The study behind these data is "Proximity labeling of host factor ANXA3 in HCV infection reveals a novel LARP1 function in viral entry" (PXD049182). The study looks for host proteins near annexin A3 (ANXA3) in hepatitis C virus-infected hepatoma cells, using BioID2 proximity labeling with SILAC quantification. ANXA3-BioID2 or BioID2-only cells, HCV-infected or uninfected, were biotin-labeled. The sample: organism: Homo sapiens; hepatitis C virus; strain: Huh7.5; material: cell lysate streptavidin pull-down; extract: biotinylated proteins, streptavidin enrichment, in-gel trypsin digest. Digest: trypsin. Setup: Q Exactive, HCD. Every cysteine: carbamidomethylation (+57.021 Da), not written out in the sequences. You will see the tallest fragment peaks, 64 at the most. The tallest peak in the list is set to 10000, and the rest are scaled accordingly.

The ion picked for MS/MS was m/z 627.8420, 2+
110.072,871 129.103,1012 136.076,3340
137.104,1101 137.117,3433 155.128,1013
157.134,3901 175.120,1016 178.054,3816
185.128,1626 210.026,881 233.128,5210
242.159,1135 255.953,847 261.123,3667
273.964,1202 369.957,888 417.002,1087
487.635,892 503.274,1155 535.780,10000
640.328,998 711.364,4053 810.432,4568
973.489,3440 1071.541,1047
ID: IAPYVAHNFSK(+8) (99%)
Calculated monoisotopic mass: 1253.6648 Da | Intensity explained: 78% | Bonds covered: 8 of 10 | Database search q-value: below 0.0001 | Neutral mass: 1253.669 Da | Order not shown by the fragments: I1-A2, N8-F9
Interpreted peaks: 535.780 [y9^2] | 233.128 [int(PY-28)] | 810.432 [y7] | 711.364 [y6] | 157.134 [a2] | 261.123 [int(PY)] | 973.489 [y8] | 137.117 [y1-18] | 136.076 [immonium Y] | 185.128 [b2] | 503.274 [y4] | 242.159 [y2] | 155.128 [y1] | 640.328 [y5] | 110.072 [immonium H]